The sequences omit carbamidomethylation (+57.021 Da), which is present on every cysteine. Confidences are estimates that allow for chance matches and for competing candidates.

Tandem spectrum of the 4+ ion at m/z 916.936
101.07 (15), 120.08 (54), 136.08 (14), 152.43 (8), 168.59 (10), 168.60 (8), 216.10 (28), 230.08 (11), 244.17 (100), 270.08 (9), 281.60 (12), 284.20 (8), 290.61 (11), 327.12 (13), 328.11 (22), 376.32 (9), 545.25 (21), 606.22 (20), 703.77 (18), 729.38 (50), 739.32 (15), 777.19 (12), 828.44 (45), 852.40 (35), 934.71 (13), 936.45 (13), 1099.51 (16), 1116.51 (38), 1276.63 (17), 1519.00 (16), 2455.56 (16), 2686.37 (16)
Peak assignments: 244.17 y2 | 120.08 imm. F | 729.38 y7 | 828.44 y8 | 1116.51 b10 | 852.40 b8 | 216.10 internal-SQ | 328.11 internal-PDD | 545.25 y5 | 606.22 internal-PDDFM | 1099.51 b10-NH3 | 101.07 imm. Q | 739.32 b7 | 136.08 imm. Y | 230.08 b3
Top candidate: DGGMIQHITYPDDFMSQQETTISQIVALADDPK (90%)
PTMs: none
Formula: C158H246N40O56S2
Calculated monoisotopic mass: 3663.7073 Da
Cleavages seen: 8 of 32
Protein: Lipoprotein (TPE_2481, S6A1W7)
Observed mass: 3663.715 Da
Residues the ladder does not order: D1-G3, M4-H7, T9-Y10, P11-I25, A27-L28, A29-D31, P32-K33

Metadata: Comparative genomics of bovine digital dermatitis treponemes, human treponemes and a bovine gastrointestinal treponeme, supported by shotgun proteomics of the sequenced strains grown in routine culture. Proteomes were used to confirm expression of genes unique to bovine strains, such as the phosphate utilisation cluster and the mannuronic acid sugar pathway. Enzyme: trypsin. Tandem mass spectra were obtained on Q Exactive.